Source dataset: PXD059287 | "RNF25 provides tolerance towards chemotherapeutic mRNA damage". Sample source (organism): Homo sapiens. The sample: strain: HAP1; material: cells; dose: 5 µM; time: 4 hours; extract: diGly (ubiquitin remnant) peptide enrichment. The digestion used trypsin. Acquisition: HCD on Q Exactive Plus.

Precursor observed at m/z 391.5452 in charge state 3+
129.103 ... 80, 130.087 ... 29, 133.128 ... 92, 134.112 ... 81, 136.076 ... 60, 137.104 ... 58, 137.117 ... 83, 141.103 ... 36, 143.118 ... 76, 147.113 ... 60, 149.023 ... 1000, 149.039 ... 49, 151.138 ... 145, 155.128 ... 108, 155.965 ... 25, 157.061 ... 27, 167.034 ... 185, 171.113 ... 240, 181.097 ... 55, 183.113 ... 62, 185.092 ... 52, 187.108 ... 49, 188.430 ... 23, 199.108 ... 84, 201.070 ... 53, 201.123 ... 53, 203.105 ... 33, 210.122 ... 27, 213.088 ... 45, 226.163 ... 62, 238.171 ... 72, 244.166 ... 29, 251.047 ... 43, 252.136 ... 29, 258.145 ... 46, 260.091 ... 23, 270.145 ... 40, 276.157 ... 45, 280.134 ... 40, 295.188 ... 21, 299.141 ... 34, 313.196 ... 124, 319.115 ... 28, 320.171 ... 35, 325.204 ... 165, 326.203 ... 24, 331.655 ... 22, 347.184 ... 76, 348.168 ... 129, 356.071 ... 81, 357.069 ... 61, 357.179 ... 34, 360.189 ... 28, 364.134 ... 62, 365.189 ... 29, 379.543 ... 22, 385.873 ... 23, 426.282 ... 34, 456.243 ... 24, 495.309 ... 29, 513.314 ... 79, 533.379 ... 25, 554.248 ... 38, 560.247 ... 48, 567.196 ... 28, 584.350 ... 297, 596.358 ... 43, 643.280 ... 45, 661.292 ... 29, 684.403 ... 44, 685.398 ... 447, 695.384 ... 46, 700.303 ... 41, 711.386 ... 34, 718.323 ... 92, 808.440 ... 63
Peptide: QVHPDTGISSK(+4.03) (very strong, 99%)
Mods: a SILAC label on K11
Chemical formula: C49H77[2H]4N15O18
Calculated monoisotopic mass: 1171.6135 Da
Matched intensity: 21%
Bond coverage: 7 of 10
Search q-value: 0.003
Measured neutral mass: 1171.614 Da
Interpreted peaks: 151.138 (y1), 238.171 (y2), 325.204 (y3), 495.309 (y5), 596.358 (y6), 711.386 (y7), 808.440 (y8), 365.189 (b3), 133.128 (y1-18), 134.112 (y1-17), 210.122 (b2-18), 347.184 (b3-18), 348.168 (b3-17), 560.247 (b5-17), 280.134 (b5-18^2), 661.292 (b6-17), 718.323 (b7-17), 385.873 (precursor-17^3)